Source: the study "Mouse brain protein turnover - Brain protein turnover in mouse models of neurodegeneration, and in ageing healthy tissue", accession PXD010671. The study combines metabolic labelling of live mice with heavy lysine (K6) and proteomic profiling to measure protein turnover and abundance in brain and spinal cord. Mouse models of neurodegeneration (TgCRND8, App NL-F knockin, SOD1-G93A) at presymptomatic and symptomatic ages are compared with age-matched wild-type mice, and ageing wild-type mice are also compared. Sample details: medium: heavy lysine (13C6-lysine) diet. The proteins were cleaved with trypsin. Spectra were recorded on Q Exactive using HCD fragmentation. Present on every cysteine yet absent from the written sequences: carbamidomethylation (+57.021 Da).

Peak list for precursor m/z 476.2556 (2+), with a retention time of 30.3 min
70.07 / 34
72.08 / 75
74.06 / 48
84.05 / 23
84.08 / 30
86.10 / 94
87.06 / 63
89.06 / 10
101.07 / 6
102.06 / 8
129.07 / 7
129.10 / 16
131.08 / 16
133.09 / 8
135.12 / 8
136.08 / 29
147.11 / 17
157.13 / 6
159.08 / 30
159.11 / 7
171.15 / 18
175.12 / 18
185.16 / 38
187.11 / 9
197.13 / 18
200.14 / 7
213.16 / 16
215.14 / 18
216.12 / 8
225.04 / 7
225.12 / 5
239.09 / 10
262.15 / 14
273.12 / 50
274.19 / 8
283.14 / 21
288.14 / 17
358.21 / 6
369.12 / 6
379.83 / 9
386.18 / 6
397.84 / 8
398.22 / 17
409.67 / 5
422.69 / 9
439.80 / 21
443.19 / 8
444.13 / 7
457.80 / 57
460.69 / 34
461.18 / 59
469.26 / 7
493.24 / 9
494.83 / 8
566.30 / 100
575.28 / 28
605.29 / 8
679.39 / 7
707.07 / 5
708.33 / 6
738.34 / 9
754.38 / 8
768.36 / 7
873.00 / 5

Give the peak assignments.
398.22 [y3], 469.26 [y4], 566.30 [y5], 679.39 [y6], 159.08 [b2], 273.12 [b3], 135.12 [y1-H2O], 74.06 [a1], 131.08 [a2], 283.14 [internal-PAN], 70.07 [imm P], 86.10 [imm L/I], 87.06 [imm N]

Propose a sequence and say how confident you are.
TGNLPANMK(+6.02), 99%

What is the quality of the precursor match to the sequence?
Calc. m/z 476.2548, error +1.6 ppm.

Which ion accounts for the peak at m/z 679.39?
It is y6 at m/z 679.39: the last 6 residues (LPANMK), charge 1+.